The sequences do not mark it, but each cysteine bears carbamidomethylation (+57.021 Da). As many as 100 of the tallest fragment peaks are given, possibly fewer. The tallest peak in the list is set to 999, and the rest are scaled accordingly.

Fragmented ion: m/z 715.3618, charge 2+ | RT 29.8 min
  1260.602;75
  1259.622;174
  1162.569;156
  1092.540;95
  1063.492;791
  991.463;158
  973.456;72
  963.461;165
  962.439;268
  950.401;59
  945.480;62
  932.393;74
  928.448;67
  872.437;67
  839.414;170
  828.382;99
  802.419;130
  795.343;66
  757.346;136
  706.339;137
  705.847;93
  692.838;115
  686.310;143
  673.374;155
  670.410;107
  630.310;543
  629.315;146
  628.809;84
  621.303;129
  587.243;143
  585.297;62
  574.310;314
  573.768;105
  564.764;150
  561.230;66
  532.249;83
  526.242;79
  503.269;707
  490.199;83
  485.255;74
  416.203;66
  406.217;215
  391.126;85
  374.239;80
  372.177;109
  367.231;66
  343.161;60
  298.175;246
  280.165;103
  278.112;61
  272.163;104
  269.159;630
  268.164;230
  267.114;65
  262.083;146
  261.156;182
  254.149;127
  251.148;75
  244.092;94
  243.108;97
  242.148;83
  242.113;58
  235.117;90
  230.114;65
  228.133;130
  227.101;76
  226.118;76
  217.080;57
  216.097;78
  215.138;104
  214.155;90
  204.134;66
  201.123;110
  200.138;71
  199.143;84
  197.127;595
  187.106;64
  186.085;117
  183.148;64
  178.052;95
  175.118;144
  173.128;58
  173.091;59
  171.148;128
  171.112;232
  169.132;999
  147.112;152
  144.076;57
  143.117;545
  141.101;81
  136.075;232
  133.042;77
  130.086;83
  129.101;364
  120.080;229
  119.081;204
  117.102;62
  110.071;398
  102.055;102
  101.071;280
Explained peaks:
  269.159 y_2+
  406.217 y_3+
  503.269 y_4+
  574.310 y_5+
  673.374 y_6+
  802.419 y_7+
  962.439 y_8+
  1063.492 y_9+
  532.249 y_9++
  1162.569 y_10+
  1259.622 y_11+
  630.310 y_11++
  171.112 b_2+
  268.164 b_3+
  367.231 b_4+
  757.346 b_7+
  251.148 y_2-H2O+
  485.255 y_4-H2O+
  621.303 y_11-H2O++
  143.117 a_2+
  280.165 int(PVT-H2O)
  298.175 int(PVT)
  372.177 int(PHH)
  391.126 int(TCE)
  587.243 int(PVTCE)
  686.310 int(PVTCEV)
  102.055 immonium E
  110.071 immonium H
  133.042 immonium C(cam)
Best candidate: GLPVTCEVAPHHL
Confidence in the match: 0.99
Other possibilities: n/a
Formula: C63H100N18O18S
Precursor error: -6.5 ppm
Intensity explained: 44%
Cleavages seen: 10 of 12
Protein match: Multifunctional protein CAD (CAD, P27708)
Protein positions: 1631-1643
Protein's organism: Homo sapiens
Observed mass: 1428.709 Da
Specificity: one end was not made by the enzyme

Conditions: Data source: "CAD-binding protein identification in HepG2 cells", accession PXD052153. The sample was taken from Homo sapiens. Sample details: strain: HepG2; material: cell lysate; genotype: stable expression of FLAG-tagged CAD; treatment: pull-down with bait FLAG-CAD; extract: anti-FLAG M2 affinity purification, on-bead tryptic digest. Digested with trypsin. Which instrument and fragmentation? Q Exactive and HCD.